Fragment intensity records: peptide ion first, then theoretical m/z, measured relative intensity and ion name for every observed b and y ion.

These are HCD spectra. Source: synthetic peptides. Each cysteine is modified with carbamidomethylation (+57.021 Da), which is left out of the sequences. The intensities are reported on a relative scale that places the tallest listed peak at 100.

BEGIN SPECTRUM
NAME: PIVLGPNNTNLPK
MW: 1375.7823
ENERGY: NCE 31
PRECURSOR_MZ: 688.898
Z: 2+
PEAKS
147.113, 7 y1
211.144, 100 b2
244.166, 30 y2
310.213, 81 b3
357.250, 3 y3
423.297, 12 b4
449.243, 8 y8++
471.293, 5 y4
477.754, 8 y9++
480.318, 5 b5
534.296, 4 y10++
572.340, 4 y5
583.830, 3 y11++
686.383, 4 y6
800.426, 2 y7
897.479, 32 y8
954.500, 75 y9
1020.547, 3 b10
1067.584, 43 y10
1133.631, 3 b11
1166.653, 30 y11
1279.737, 3 y12
END SPECTRUM

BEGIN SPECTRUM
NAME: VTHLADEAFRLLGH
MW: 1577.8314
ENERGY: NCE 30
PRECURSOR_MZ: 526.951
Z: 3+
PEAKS
156.077, 51 y1
201.123, 17 b2
213.098, 29 y2
326.182, 5 y3
338.182, 41 b3
407.240, 10 y7++
439.266, 5 y4
451.266, 12 b4
471.761, 37 y8++
522.303, 5 b5
529.275, 12 y9++
564.793, 76 y10++
570.793, 12 b10++
595.367, 5 y5
621.336, 100 y11++
627.336, 7 b11++
637.330, 5 b6
689.865, 61 y12++
712.388, 15 b13++
740.389, 10 y13++
742.436, 10 y6
813.473, 7 y7
942.516, 5 y8
1128.580, 10 y10
END SPECTRUM

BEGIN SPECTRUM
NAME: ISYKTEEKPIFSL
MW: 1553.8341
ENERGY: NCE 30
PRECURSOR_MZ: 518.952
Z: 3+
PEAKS
132.102, 100 y1
201.123, 44 b2
219.134, 79 y2
366.202, 10 y3
492.282, 6 b4
538.785, 6 b9++
576.339, 14 y5
593.329, 5 b5
595.327, 6 b10++
596.335, 26 y10++
668.861, 10 b11++
677.866, 15 y11++
712.377, 28 b12++
721.382, 67 y12++
833.477, 5 y7
851.415, 10 b7
962.519, 8 y8
979.509, 7 b8
1063.567, 22 y9
1076.562, 9 b9
1191.662, 4 y10
END SPECTRUM

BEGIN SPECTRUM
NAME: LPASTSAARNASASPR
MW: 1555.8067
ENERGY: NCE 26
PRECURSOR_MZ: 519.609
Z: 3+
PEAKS
211.144, 13 b2
282.181, 4 b3
465.249, 2 y9++
500.768, 4 y10++
544.284, 13 y11++
594.808, 17 y12++
638.324, 53 y13++
673.842, 100 y14++
722.369, 55 y15++
END SPECTRUM

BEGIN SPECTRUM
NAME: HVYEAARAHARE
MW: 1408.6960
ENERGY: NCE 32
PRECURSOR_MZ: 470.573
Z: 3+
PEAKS
237.135, 20 b2
375.199, 2 y3
400.198, 1 b3
441.239, 12 y8++
505.760, 5 y9++
512.258, 3 y4
518.260, 1 b9++
529.241, 1 b4
583.295, 3 y5
587.292, 100 y10++
636.826, 69 y11++
END SPECTRUM

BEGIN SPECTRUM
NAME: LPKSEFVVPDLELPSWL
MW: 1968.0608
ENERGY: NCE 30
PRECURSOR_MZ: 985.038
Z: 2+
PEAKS
211.144, 5 b2
318.181, 42 y2
339.239, 4 b3
405.213, 8 y3
426.271, 1 b4
502.266, 100 y4
555.314, 4 b5
556.803, 2 b10++
613.345, 1 b11++
615.350, 13 y5
677.866, 5 b12++
702.382, 8 b6
801.451, 32 b7
900.519, 72 b8
997.572, 2 b9
1069.556, 11 y9
1112.599, 5 b10
1168.625, 2 y10
1225.683, 6 b11
1354.725, 14 b12
1467.809, 23 b13
END SPECTRUM

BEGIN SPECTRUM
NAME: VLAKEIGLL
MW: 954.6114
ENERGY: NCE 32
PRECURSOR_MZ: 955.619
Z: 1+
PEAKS
213.160, 30 b2
284.197, 12 b3
412.292, 21 b4
541.334, 100 b5
654.419, 51 b6
672.429, 15 y6
711.440, 20 b7
743.466, 13 y7
824.524, 33 b8
END SPECTRUM

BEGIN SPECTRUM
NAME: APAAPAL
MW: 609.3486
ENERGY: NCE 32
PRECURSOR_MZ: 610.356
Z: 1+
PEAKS
169.097, 45 b2
203.139, 5 y2
240.134, 64 b3
300.192, 100 y3
311.171, 43 b4
371.229, 13 y4
408.224, 6 b5
479.261, 7 b6
539.319, 5 y6
END SPECTRUM

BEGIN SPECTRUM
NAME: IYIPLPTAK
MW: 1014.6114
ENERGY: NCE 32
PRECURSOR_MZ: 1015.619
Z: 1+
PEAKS
147.113, 4 y1
218.150, 7 y2
277.155, 27 b2
319.198, 3 y3
390.239, 6 b3
416.250, 100 y4
487.292, 11 b4
529.334, 5 y5
626.387, 72 y6
739.471, 8 y7
END SPECTRUM

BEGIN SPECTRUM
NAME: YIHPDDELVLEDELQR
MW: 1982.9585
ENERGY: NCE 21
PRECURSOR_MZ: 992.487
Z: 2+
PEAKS
175.119, 4 y1
414.214, 94 b3
545.304, 11 y4
626.293, 4 b5
660.331, 5 y5
741.320, 7 b6
785.883, 8 y13++
789.374, 5 y6
854.413, 100 y14++
870.363, 3 b7
902.458, 11 y7
1001.526, 5 y8
1082.515, 7 b9
1114.610, 4 y9
1195.599, 5 b10
1243.653, 4 y10
1324.642, 2 b11
1358.680, 4 y11
1439.669, 8 b12
1473.707, 3 y12
1570.760, 81 y13
END SPECTRUM

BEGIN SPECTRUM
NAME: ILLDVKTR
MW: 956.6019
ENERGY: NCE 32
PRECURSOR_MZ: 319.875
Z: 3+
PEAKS
175.119, 20 y1
202.634, 2 y3++
227.175, 12 b2
252.169, 17 y4++
276.167, 30 y2
309.682, 12 y5++
366.224, 12 y6++
404.262, 51 y3
422.766, 1 y7++
503.330, 57 y4
618.357, 100 y5
731.441, 23 y6
END SPECTRUM

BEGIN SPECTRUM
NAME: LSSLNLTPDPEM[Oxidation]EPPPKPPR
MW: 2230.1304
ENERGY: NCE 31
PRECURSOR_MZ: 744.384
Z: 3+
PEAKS
175.119, 5 y1
201.123, 12 b2
272.172, 2 y2
288.155, 8 b3
297.690, 2 y5++
346.216, 9 y6++
369.224, 40 y3
394.742, 23 y7++
401.239, 2 b4
515.282, 8 b5
532.781, 4 y9++
594.372, 9 y5
597.303, 2 y10++
628.366, 5 b6
645.829, 100 y11++
691.425, 17 y6
703.343, 8 y12++
729.414, 4 b7
751.869, 66 y13++
788.478, 72 y7
802.393, 31 y14++
858.935, 4 y15++
915.956, 6 y16++
917.520, 6 y8
1064.556, 3 y9
1193.598, 1 y10
1290.651, 8 y11
1405.678, 1 y12
1502.731, 6 y13
END SPECTRUM